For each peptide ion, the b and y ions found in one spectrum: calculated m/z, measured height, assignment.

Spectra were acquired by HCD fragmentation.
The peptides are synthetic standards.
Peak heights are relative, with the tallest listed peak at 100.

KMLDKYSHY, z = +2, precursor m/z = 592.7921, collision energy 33
182.0812 14 y1
260.1427 18 b2
319.1401 78 y2
373.2268 18 b3
406.1721 51 y3
406.6823 4 y6^2+
463.2243 12 y7^2+
488.2537 59 b4
502.2551 57 b8^2+
528.7446 22 y8^2+
569.2354 33 y4
616.3487 6 b5
697.3304 45 y5
779.4120 4 b6
812.3574 55 y6
866.4440 10 b7
925.4414 100 y7
1003.5030 4 b8
1056.4819 69 y8

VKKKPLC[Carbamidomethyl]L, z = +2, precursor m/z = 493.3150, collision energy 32
132.1019 5 y1
228.1707 18 b2
292.1326 45 y2
347.7523 3 b6^2+
356.2656 10 b3
379.7333 3 y6^2+
405.2166 3 y3
427.7677 24 b7^2+
443.7808 59 y7^2+
502.2694 70 y4
630.3643 29 y5
694.4974 11 b6
758.4593 100 y6
854.5281 4 b7
886.5543 20 y7

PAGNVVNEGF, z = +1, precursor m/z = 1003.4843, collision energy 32
166.0863 1 y1
169.0972 11 b2
223.1077 2 y2
226.1186 17 b3
340.1616 90 b4
352.1503 5 y3
439.2299 100 b5
466.1932 5 y4
538.2984 37 b6
565.2617 2 y5
652.3413 13 b7
781.3839 11 b8
838.4053 3 b9

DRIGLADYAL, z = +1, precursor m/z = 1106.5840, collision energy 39
203.1390 3 y2
272.1353 26 b2
385.2194 4 b3
442.2408 4 b4
555.3250 5 b5
626.3621 33 b6
741.3890 100 b7
904.4523 3 b8
975.4894 3 b9
991.5571 35 y9

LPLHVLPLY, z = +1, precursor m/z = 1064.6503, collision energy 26
182.0812 1 y1
211.1441 1 b2
392.2180 3 y3
461.2871 12 b4
505.3021 4 y4
560.3555 57 b5
673.4396 100 b6
741.4294 7 y6
770.4923 5 b7
854.5134 2 y7
883.5764 12 b8
951.5662 2 y8

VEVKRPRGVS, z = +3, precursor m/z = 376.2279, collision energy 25
229.1183 6 b2
400.2485 5 y7^2+
449.7827 60 y8^2+
511.3169 1 b9^2+
514.3040 100 y9^2+
515.2936 6 y5

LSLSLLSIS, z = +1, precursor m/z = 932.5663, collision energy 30
201.1234 59 b2
314.2074 76 b3
401.2395 100 b4
514.3235 100 b5
627.4076 21 b6
714.4396 9 b7

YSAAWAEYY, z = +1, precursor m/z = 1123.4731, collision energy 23
182.0812 1 y1
322.1397 4 b3
345.1445 7 y2
393.1768 19 b4
474.1871 4 y3
545.2242 6 y4
579.2562 48 b5
650.2933 58 b6
731.3035 30 y5
779.3359 100 b7
802.3406 8 y6
873.3777 6 y7
942.3992 85 b8
960.4098 1 y8

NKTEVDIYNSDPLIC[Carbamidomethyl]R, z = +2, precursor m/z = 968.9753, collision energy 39
175.1190 10 y1
243.1452 12 b2
335.1496 7 y2
344.1928 5 b3
448.2337 3 y3
473.2354 3 b4
658.3705 100 y5
687.3308 2 b6
860.4294 2 y7
974.4724 3 y8
1137.5358 7 y9
1250.6198 6 y10
1365.6467 5 y11
1464.7151 2 y12
1593.7577 2 y13
1694.8054 1 y14

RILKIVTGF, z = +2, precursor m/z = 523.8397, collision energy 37
166.0863 100 y1
223.1077 78 y2
256.1894 2 b4^2+
270.1924 6 b2
312.7314 19 b5^2+
324.1554 40 y3
362.2656 18 b6^2+
383.2765 32 b3
412.7895 5 b7^2+
423.2238 4 y4
441.3002 19 b8^2+
511.3715 98 b4
624.4556 76 b5
723.5240 81 b6
824.5717 7 b7
881.5931 9 b8